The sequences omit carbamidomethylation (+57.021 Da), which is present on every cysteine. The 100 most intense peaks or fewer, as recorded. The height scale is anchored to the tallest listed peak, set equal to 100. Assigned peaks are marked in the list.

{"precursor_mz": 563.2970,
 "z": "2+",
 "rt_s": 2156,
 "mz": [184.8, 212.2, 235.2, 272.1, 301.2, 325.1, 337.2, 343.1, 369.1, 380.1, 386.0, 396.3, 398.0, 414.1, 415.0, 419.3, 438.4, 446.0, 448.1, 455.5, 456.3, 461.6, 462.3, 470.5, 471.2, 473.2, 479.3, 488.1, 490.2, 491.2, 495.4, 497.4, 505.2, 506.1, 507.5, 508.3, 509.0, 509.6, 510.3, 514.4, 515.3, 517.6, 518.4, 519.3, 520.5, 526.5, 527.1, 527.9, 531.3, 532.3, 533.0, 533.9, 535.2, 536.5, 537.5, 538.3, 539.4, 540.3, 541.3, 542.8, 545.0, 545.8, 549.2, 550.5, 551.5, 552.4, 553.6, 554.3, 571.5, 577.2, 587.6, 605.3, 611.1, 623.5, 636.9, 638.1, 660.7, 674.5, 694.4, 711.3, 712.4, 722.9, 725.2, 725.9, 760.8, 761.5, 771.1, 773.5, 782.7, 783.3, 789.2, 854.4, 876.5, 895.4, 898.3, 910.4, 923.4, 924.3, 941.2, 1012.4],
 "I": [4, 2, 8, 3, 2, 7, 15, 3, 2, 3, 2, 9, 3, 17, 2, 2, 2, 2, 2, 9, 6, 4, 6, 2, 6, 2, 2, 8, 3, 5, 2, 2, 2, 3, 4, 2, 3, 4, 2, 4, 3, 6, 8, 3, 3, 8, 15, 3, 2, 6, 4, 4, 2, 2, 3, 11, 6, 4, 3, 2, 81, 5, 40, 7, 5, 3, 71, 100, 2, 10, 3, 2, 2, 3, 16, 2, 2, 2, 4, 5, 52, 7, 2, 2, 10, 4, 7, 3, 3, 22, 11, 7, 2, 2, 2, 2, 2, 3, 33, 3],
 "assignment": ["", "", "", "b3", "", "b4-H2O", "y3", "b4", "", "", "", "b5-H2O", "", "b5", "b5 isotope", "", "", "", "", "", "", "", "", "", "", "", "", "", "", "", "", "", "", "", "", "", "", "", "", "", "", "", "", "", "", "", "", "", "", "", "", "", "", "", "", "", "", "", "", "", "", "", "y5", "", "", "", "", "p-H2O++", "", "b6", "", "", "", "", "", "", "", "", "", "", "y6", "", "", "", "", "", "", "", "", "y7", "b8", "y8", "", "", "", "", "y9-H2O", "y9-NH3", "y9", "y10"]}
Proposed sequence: LASAAYPDPSK(+6) (almost certain)
Modified residues: a heavy SILAC label on K11
Explained intensity: 42%
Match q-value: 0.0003
Protein: Tyrosine--tRNA ligase, cytoplasmic (Yars1, Q91WQ3)
Species: Mus musculus
Residues the ladder does not order: P7-D8, P9-K11

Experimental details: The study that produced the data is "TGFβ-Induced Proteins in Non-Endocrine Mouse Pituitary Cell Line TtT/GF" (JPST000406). In terms of species, the sample is from Mus musculus. The sample: strain: TtT/GF; material: cultured cells; silac mix: vehicle (light) and TGFβ (heavy); fraction: fraction 13. The protein sample was treated with trypsin for digestion. Which instrument? LTQ Orbitrap. Fragment m/z values are accurate only to about 0.5.